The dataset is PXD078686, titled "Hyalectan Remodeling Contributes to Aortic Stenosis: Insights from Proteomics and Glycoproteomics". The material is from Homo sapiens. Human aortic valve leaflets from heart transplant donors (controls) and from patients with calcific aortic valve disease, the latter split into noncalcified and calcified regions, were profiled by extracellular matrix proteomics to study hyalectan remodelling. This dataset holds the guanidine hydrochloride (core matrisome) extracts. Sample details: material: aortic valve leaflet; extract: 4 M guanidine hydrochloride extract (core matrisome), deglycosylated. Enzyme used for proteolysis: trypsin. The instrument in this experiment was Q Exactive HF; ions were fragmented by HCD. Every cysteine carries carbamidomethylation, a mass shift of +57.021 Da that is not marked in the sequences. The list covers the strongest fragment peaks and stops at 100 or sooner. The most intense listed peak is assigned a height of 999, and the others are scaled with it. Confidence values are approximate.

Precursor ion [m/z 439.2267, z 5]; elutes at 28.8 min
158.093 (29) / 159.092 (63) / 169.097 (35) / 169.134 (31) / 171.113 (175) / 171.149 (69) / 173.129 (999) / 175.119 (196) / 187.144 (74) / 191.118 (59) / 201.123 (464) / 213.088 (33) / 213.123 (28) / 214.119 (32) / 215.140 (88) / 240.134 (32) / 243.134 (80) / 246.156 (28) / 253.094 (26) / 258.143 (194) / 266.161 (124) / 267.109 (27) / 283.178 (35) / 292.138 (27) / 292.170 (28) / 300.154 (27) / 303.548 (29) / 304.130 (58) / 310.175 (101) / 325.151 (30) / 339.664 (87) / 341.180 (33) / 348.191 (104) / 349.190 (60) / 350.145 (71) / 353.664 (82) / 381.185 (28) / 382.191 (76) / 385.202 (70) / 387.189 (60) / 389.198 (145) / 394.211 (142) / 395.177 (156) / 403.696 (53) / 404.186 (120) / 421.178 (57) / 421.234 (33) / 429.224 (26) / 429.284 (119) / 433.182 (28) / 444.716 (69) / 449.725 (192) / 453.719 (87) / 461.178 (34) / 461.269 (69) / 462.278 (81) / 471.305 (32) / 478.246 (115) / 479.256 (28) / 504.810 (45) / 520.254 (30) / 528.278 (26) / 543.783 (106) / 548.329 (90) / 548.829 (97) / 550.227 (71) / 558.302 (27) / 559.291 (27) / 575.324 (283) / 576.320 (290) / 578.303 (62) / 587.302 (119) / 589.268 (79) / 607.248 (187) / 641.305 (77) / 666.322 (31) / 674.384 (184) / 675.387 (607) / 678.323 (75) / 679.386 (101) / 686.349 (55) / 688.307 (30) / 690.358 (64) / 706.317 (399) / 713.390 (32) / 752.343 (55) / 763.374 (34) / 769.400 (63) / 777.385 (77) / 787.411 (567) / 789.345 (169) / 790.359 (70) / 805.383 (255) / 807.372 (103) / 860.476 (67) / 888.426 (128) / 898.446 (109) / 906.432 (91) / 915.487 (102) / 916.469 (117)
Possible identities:
1) VPGHEEGVTISGLEPDHKYK - 99%
Mods: none
Molecular formula: C97H150N26O32
Error: +2.8 ppm
Backbone bonds with an ion: 12 of 19
Species: Homo sapiens
Order not fixed by the main ion series: V1-E5, G12-L13, H17-K18, Y19-K20
Ions assigned:
310.18 → y(2)
575.32 → y(4)
690.36 → y(5)
787.41 → y(6)
394.21 → y(6)++
916.47 → y(7)
543.78 → y(9)++
587.30 → y(10)++
520.25 → b(5)
325.15 → b(6)++
706.32 → b(7)
353.66 → b(7)++
805.38 → b(8)
906.43 → b(9)
453.72 → b(9)++
558.30 → y(4)-NH3
769.40 → y(6)-H2O
385.20 → y(6)-H2O++
898.45 → y(7)-H2O
449.73 → y(7)-H2O++
578.30 → y(10)-H2O++
688.31 → b(7)-H2O
888.43 → b(9)-H2O
444.72 → b(9)-H2O++
169.13 → a(2)
678.32 → a(7)
777.39 → a(8)
240.13 → int. GVT-H2O
258.14 → int. GVT
300.15 → int. GLE
350.15 → int. PDH
381.19 → int. DHK
387.19 → int. EGVT
429.22 → int. HKY
550.23 → int. PGHEE
607.25 → int. PGHEEG
641.31 → int. PDHKY